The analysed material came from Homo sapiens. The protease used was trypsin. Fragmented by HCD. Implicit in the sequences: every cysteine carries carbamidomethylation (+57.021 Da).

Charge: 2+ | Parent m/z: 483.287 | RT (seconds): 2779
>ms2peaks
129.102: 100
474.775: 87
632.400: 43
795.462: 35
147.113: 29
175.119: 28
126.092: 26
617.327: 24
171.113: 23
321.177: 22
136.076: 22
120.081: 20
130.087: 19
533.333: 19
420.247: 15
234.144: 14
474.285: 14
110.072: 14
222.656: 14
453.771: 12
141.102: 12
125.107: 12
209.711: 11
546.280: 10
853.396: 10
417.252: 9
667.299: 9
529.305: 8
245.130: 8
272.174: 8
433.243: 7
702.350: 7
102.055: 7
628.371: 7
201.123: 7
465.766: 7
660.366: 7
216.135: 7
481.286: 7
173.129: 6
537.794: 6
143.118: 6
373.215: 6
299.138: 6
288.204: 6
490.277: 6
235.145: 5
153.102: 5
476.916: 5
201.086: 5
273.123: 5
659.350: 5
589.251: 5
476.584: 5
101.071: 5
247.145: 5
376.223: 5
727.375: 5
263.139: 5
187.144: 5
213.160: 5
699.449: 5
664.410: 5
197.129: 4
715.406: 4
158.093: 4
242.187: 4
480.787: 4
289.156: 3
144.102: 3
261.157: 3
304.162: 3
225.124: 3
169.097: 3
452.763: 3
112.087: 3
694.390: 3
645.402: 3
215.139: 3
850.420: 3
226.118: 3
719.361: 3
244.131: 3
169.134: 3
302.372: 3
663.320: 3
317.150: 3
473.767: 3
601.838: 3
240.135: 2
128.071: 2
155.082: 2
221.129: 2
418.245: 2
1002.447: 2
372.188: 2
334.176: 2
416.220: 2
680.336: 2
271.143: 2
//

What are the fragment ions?
147.11: y1, 234.14: y2, 321.18: y3, 420.25: y4, 533.33: y5, 632.40: y6, 795.46: y7, 171.11: b1, 334.18: b2, 433.24: b3, 645.40: b5, 129.10: y1-H2O, 130.09: y1-NH3, 216.14: y2-H2O, 317.15: b2-NH3, 416.22: b3-NH3, 529.31: b4-NH3, 628.37: b5-NH3, 715.41: b6-NH3, 143.12: a1, 474.29: precursor-H2O^2, 474.78: precursor-NH3^2, 213.16: int VI, 235.15: int YV-CO, 263.14: int YV, 376.22: int YVI, 136.08: imm. Y

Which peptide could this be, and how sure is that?
1) [Acetyl]-KYVIVSSK, probability 0.99

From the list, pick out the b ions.
b1, b2, b3 and b5.

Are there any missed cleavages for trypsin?
Number missed: 1, directly after K1.